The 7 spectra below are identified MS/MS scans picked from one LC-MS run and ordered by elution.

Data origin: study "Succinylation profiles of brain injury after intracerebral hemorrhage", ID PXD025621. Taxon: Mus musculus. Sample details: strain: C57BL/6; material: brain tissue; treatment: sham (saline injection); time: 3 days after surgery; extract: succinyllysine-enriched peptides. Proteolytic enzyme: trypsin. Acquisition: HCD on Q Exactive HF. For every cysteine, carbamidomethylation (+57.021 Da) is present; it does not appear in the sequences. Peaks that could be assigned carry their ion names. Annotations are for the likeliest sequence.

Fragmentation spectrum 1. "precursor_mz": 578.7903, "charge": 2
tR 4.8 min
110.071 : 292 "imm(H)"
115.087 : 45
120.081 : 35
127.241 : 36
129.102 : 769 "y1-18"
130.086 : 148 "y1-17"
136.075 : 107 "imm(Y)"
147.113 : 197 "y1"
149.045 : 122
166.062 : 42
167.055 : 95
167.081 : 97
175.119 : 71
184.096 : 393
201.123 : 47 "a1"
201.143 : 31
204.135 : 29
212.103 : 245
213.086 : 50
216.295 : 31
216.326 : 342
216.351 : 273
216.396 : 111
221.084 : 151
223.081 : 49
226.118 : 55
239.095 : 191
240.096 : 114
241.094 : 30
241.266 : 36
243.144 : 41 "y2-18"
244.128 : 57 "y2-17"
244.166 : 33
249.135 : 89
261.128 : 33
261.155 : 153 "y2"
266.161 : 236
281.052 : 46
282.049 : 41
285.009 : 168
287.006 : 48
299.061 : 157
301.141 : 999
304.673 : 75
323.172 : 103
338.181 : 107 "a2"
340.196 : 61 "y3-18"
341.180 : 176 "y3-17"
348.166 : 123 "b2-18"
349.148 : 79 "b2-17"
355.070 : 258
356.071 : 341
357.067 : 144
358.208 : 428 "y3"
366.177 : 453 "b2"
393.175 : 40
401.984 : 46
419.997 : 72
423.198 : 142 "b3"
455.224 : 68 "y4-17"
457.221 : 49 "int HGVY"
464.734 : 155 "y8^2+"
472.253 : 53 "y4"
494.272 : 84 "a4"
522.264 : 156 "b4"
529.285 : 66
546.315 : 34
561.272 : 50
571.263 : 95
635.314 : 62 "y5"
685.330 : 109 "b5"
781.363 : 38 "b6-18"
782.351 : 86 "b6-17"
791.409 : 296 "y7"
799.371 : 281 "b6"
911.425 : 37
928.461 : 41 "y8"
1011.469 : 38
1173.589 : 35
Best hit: K(+100.02)HGVYNPNK (99%)
Formula: C51H77N15O16
Organism: Mus musculus

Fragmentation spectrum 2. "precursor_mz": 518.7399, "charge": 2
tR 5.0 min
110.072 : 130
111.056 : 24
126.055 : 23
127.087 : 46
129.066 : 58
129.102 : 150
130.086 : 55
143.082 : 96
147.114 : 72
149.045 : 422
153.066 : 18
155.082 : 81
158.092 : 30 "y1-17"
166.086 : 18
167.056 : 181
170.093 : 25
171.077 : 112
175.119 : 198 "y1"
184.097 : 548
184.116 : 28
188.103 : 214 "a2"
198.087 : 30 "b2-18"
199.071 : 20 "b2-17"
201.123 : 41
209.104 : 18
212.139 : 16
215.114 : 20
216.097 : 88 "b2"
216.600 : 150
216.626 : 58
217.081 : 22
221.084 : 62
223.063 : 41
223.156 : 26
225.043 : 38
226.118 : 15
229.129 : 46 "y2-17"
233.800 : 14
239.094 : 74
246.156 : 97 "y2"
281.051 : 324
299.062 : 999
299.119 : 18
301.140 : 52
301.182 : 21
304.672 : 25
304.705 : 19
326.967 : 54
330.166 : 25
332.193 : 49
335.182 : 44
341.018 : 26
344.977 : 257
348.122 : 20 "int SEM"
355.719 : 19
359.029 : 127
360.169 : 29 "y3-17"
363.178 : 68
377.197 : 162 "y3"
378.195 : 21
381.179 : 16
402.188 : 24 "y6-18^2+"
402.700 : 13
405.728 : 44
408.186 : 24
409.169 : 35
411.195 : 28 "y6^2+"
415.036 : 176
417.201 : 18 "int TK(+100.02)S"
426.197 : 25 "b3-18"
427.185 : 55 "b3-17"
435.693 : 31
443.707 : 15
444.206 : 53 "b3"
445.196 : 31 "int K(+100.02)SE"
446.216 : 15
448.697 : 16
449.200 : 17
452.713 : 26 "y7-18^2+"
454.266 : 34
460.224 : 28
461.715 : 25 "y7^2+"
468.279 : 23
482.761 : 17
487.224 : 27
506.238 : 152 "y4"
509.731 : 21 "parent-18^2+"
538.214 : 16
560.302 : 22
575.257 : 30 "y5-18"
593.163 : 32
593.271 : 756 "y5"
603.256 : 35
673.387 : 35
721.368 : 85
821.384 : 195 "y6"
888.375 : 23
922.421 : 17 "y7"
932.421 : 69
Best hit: NTK(+100.02)SEMAR (99%)
Formula: C40H69N13O17S
Organism: Mus musculus

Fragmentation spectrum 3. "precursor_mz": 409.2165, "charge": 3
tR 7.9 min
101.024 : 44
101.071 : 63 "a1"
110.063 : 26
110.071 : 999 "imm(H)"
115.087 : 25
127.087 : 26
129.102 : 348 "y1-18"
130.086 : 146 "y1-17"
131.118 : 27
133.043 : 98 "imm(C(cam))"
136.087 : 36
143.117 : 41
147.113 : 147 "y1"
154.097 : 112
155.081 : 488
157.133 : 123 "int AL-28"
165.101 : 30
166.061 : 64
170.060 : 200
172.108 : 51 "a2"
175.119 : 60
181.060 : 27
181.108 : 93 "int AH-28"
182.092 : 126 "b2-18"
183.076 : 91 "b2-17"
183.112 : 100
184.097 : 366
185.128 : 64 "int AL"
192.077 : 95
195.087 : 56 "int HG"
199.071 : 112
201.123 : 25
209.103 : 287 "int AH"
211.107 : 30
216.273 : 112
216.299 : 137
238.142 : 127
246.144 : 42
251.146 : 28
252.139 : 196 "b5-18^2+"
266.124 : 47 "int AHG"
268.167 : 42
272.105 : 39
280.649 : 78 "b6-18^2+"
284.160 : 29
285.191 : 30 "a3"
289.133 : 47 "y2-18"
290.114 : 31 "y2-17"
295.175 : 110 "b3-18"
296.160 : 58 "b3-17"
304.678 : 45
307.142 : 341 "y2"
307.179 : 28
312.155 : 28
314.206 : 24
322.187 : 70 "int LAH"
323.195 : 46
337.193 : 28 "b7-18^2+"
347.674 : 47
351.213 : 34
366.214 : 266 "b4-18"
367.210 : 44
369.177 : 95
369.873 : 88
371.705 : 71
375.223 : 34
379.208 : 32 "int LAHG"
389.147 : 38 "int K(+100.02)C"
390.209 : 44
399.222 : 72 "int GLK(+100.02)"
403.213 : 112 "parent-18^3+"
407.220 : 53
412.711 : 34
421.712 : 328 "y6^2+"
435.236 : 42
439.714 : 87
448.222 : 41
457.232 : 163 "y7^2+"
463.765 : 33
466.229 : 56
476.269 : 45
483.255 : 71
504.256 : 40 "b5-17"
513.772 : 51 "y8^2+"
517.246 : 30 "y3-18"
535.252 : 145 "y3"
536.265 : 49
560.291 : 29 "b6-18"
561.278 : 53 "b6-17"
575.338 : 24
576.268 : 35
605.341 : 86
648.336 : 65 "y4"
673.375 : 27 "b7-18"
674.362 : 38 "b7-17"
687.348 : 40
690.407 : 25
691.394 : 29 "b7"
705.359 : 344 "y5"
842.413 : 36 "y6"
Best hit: QALAHGLK(+100.02)CK (99%)
Formula: C52H88N16O16S
Organism: Mus musculus

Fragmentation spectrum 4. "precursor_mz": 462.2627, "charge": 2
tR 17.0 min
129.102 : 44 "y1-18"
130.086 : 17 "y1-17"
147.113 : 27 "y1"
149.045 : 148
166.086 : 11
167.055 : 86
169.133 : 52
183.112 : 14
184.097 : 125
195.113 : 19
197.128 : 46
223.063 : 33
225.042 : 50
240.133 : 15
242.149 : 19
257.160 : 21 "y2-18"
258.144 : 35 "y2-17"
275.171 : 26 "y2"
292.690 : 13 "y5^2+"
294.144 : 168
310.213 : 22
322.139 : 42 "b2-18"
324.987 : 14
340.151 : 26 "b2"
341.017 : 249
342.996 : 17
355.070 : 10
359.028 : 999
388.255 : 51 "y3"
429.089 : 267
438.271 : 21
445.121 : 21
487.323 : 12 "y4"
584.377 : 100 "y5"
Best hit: (-17.03)-QK(+100.02)PVLQK (90%)
Formula: C42H70N10O13
Organism: Mus musculus

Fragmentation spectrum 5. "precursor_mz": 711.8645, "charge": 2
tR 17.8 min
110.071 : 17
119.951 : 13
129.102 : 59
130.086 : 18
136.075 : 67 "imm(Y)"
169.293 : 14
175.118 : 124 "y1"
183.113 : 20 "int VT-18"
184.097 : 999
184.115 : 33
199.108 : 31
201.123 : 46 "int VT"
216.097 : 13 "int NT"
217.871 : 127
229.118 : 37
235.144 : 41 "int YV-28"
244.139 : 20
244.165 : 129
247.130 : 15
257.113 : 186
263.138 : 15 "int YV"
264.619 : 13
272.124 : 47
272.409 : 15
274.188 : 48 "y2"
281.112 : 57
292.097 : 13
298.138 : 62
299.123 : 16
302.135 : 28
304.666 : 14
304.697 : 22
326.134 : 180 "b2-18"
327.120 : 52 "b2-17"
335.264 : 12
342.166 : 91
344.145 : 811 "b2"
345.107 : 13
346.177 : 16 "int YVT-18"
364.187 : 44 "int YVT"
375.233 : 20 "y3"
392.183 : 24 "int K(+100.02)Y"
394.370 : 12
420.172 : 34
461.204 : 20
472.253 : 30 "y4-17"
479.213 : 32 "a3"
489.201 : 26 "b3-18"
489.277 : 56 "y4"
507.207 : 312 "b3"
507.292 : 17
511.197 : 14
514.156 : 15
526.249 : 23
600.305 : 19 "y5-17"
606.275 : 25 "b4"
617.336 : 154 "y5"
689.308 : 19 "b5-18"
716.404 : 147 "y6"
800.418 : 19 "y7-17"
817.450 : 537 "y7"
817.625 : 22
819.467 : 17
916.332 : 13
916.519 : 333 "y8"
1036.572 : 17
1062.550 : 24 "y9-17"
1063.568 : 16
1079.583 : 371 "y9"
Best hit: DK(+100.02)YVTVQNTVR (99%)
Formula: C61H99N17O22

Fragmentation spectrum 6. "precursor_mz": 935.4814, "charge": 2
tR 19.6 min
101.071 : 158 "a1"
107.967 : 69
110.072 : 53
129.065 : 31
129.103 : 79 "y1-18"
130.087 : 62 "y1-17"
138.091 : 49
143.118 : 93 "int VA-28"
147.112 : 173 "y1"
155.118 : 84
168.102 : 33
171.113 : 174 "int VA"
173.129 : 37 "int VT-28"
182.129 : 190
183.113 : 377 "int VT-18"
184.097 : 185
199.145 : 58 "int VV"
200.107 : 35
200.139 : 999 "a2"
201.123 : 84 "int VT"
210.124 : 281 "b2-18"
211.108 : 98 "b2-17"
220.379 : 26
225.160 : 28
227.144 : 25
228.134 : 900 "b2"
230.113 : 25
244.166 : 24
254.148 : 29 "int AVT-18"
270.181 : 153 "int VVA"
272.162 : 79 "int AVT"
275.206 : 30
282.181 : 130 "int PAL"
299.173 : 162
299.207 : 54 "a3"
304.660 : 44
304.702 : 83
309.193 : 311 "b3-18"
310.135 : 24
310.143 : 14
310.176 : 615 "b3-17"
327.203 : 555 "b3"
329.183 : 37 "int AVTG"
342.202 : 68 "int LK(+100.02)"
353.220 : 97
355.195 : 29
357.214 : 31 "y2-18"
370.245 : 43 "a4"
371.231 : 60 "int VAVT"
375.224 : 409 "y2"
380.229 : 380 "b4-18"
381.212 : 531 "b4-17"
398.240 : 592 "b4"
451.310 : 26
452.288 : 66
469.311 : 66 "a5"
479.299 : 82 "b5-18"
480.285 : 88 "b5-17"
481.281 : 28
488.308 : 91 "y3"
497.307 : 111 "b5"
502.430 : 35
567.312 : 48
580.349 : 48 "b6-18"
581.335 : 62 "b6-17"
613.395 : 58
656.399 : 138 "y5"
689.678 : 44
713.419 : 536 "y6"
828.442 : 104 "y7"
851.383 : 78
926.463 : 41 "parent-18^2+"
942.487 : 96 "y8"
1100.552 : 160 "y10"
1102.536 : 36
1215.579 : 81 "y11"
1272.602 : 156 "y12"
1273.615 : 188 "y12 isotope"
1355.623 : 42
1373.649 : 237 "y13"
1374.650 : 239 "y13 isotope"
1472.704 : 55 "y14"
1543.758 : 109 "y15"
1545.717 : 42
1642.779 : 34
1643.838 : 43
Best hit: QVVAVTGDGTNDGPALK(+100.02)K (99%)
Formula: C79H132N22O30

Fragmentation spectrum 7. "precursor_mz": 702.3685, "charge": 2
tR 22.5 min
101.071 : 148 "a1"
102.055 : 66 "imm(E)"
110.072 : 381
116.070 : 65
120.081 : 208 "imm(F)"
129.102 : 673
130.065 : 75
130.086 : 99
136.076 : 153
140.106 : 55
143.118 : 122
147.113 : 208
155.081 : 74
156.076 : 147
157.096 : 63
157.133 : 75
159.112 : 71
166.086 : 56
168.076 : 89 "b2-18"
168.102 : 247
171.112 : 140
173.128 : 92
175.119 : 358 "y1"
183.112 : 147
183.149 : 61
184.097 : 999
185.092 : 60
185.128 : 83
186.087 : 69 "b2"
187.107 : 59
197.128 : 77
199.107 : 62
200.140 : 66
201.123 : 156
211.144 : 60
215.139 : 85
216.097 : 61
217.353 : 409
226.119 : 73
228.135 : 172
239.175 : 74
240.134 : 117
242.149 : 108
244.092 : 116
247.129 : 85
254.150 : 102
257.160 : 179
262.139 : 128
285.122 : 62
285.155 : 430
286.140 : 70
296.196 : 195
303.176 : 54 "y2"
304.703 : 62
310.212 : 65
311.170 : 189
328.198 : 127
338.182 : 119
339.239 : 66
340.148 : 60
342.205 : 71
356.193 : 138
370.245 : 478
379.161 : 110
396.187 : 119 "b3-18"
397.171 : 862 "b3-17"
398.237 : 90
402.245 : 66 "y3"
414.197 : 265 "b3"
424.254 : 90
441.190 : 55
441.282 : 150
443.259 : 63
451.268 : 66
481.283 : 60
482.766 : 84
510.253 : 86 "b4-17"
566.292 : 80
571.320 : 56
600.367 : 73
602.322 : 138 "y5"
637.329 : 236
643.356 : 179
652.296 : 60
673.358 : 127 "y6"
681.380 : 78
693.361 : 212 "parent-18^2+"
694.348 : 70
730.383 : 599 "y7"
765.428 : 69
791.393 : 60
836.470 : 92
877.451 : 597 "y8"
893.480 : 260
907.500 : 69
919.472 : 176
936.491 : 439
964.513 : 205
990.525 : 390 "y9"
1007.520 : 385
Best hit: QGK(+100.02)LFGAAEVQR (99%)
Formula: C61H98N18O20
Organism: Mus musculus